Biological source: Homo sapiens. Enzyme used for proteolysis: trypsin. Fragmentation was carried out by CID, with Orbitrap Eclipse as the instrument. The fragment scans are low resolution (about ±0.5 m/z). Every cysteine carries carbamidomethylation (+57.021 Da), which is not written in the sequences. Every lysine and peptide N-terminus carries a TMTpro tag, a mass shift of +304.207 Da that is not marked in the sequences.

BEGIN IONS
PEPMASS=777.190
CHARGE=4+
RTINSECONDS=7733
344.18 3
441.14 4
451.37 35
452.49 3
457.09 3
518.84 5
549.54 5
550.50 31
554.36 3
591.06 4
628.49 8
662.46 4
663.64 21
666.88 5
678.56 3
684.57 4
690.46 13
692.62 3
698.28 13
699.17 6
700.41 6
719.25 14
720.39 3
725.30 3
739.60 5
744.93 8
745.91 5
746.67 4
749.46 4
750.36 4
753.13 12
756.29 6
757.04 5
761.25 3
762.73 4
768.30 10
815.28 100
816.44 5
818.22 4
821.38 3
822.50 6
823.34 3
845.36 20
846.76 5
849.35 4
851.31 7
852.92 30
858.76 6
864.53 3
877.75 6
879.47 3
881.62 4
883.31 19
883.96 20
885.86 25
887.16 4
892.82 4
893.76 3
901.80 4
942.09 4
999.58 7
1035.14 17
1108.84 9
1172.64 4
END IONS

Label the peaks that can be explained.
451.37 is y1, 550.50 is y2, 663.64 is y3, 762.73 is y4, 885.86 is b10²⁺, 999.58 is b12²⁺, 1035.14 is b13²⁺, 1108.84 is y7 or b14²⁺, 452.49 is y1 13C

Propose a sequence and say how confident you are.
* KEAVTSCQEQLDAFQVLVK | near certain, 99%